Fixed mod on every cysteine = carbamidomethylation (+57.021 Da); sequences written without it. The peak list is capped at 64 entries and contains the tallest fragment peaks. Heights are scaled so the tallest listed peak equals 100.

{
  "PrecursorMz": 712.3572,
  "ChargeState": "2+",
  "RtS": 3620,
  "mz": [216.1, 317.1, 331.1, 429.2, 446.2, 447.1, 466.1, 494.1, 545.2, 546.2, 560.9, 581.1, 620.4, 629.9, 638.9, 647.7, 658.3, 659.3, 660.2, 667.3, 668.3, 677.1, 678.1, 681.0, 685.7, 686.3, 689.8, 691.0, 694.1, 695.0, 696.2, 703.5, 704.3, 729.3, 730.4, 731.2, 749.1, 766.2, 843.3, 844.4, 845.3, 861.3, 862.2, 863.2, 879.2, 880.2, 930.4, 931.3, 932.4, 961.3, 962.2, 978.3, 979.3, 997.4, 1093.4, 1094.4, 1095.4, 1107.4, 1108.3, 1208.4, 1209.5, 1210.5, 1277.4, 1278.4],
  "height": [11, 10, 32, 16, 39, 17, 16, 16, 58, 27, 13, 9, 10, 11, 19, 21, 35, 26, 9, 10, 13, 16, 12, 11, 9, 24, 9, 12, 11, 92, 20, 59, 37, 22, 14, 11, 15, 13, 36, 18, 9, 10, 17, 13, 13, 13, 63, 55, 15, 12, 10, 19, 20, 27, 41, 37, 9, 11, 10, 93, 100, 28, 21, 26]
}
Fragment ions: y3 +AVK (317.1), y4 +E (446.2), y5 +V (545.2), y6 +I (658.3), y7 +A (729.3), y8 +N (843.3), y9 +S (930.4), y10 +Y (1093.4), y11 +D (1208.4), b3 +SQD (331.1), b4 +Y (494.1), b5 +S (581.1), b6 +N (695.0), b7 +A (766.2), b8 +I (879.2), b9 +V (978.3), b10 +E (1107.4), b12 +AV (1277.4), b6-H2O (677.1), b7-NH3 (749.1), b8-H2O (861.3), b8-NH3 (862.2), b9-NH3 (961.3), a4 or y9²⁺ (466.1), parent-H2O²⁺ (703.5), y5 isotope (546.2), y7 isotope (730.4), y8 isotope (844.4), b9-NH3 isotope (962.2), b10 isotope (1108.3)
Likeliest peptide: SQDYSNAIVEAVK [confident]
Mods: none; Elemental formula: C61H98N16O23; Theoretical neutral mass: 1422.6991 Da; Error: +0.5 ppm; Bonds covered: 10 of 12; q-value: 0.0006; Species: Escherichia coli; Cleavage: one end was not made by the enzyme

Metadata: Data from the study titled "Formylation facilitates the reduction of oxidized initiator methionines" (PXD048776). organism=Escherichia coli. Protein digestion was performed with trypsin. Which fragmentation method? CID. The fragment scans are low resolution (about ±0.5 m/z).